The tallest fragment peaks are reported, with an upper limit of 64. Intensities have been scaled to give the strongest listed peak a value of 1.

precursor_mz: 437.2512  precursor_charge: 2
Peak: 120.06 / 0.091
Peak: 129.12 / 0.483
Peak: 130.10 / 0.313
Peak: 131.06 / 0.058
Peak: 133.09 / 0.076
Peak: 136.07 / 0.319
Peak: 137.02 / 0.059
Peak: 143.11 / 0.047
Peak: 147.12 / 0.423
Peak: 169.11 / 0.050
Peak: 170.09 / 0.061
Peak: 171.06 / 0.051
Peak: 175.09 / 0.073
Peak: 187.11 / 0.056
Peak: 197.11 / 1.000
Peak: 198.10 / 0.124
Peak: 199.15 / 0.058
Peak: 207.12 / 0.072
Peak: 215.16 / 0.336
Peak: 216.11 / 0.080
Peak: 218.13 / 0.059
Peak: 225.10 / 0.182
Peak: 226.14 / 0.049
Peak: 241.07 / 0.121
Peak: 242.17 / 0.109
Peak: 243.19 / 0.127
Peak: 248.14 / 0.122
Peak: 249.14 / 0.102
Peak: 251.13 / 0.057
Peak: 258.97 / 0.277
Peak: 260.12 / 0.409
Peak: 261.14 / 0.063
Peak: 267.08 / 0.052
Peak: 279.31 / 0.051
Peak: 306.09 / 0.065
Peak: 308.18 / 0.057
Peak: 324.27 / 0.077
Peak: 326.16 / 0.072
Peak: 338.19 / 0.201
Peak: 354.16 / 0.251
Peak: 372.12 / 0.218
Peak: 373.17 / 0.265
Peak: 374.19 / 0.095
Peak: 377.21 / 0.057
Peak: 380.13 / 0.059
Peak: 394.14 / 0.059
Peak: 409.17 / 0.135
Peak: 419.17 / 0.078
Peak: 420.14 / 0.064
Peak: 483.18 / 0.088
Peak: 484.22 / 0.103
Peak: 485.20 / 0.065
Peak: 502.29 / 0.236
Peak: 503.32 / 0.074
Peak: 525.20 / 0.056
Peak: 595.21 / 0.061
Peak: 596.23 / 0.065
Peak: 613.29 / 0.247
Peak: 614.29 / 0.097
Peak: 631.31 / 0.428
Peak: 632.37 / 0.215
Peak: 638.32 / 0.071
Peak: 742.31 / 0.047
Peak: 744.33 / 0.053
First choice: ELQ[Deamidated]EIIK
Chance of being right: 99%
Competing matches: none in contention
Modified residues: deamidation on Q3 | Calculated mass: 872.4855 Da | Intensity explained: 46% | Order not shown by the fragments: none
Assigned peaks:
Peak: 120.06 / 0.091 [n/a]
Peak: 129.12 / 0.483 [y1-H2O]
Peak: 130.10 / 0.313 [n/a]
Peak: 131.06 / 0.058 [n/a]
Peak: 133.09 / 0.076 [n/a]
Peak: 136.07 / 0.319 [n/a]
Peak: 137.02 / 0.059 [n/a]
Peak: 143.11 / 0.047 [n/a]
Peak: 147.12 / 0.423 [y1]
Peak: 169.11 / 0.050 [n/a]
Peak: 170.09 / 0.061 [n/a]
Peak: 171.06 / 0.051 [n/a]
Peak: 175.09 / 0.073 [n/a]
Peak: 187.11 / 0.056 [n/a]
Peak: 197.11 / 1.000 [n/a]
Peak: 198.10 / 0.124 [n/a]
Peak: 199.15 / 0.058 [n/a]
Peak: 207.12 / 0.072 [n/a]
Peak: 215.16 / 0.336 [a2]
Peak: 216.11 / 0.080 [n/a]
Peak: 218.13 / 0.059 [n/a]
Peak: 225.10 / 0.182 [b2-H2O]
Peak: 226.14 / 0.049 [n/a]
Peak: 241.07 / 0.121 [n/a]
Peak: 242.17 / 0.109 [n/a]
Peak: 243.19 / 0.127 [b2]
Peak: 248.14 / 0.122 [n/a]
Peak: 249.14 / 0.102 [n/a]
Peak: 251.13 / 0.057 [n/a]
Peak: 258.97 / 0.277 [n/a]
Peak: 260.12 / 0.409 [y2]
Peak: 261.14 / 0.063 [n/a]
Peak: 267.08 / 0.052 [n/a]
Peak: 279.31 / 0.051 [n/a]
Peak: 306.09 / 0.065 [n/a]
Peak: 308.18 / 0.057 [n/a]
Peak: 324.27 / 0.077 [n/a]
Peak: 326.16 / 0.072 [n/a]
Peak: 338.19 / 0.201 [n/a]
Peak: 354.16 / 0.251 [b3-H2O]
Peak: 372.12 / 0.218 [b3]
Peak: 373.17 / 0.265 [y3]
Peak: 374.19 / 0.095 [y3 isotope]
Peak: 377.21 / 0.057 [n/a]
Peak: 380.13 / 0.059 [n/a]
Peak: 394.14 / 0.059 [n/a]
Peak: 409.17 / 0.135 [n/a]
Peak: 419.17 / 0.078 [n/a]
Peak: 420.14 / 0.064 [n/a]
Peak: 483.18 / 0.088 [b4-H2O]
Peak: 484.22 / 0.103 [y4-H2O or b4-NH3]
Peak: 485.20 / 0.065 [n/a]
Peak: 502.29 / 0.236 [y4]
Peak: 503.32 / 0.074 [y4 isotope]
Peak: 525.20 / 0.056 [n/a]
Peak: 595.21 / 0.061 [n/a]
Peak: 596.23 / 0.065 [b5-H2O]
Peak: 613.29 / 0.247 [y5-H2O]
Peak: 614.29 / 0.097 [n/a]
Peak: 631.31 / 0.428 [y5]
Peak: 632.37 / 0.215 [y5 isotope]
Peak: 638.32 / 0.071 [n/a]
Peak: 742.31 / 0.047 [n/a]
Peak: 744.33 / 0.053 [y6]

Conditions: The origin of the sample is Plasmodium berghei anka. MS2 resolution: low (0.5 m/z tolerance).